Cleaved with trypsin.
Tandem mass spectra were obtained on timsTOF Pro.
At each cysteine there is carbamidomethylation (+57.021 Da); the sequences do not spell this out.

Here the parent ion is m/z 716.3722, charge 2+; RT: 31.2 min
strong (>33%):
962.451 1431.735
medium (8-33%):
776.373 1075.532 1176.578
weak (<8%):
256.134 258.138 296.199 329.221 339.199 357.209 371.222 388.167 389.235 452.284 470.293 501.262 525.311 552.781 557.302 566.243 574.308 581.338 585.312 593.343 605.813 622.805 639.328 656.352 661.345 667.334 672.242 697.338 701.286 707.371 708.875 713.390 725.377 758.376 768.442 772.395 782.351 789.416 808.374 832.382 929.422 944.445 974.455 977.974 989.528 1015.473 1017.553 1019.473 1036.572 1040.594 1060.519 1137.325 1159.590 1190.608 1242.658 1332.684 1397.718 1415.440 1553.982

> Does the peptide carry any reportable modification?
Negative.

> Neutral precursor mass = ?
1430.730 Da, from (m/z − 1.00728) × 2.

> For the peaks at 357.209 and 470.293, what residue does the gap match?
The spacing of 113.084 matches leucine or isoleucine (L/I), whose residue mass is 113.084.

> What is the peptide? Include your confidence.
VGVTLWDSQGLEK
Probability correct: 99%

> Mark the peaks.
258.138 is y2-H2O | 339.199 is b4-H2O | 357.209 is b4 | 371.222 is y3-H2O | 389.235 is y3 | 452.284 is b5-H2O | 470.293 is b5 | 574.308 is y5 | 661.345 is y6 | 707.371 is parent-H2O²⁺ | 776.373 is y7 | 944.445 is y8-H2O | 962.451 is y8 | 1075.532 is y9 | 1176.578 is y10 | 1332.684 is y12 | 1431.735 is parent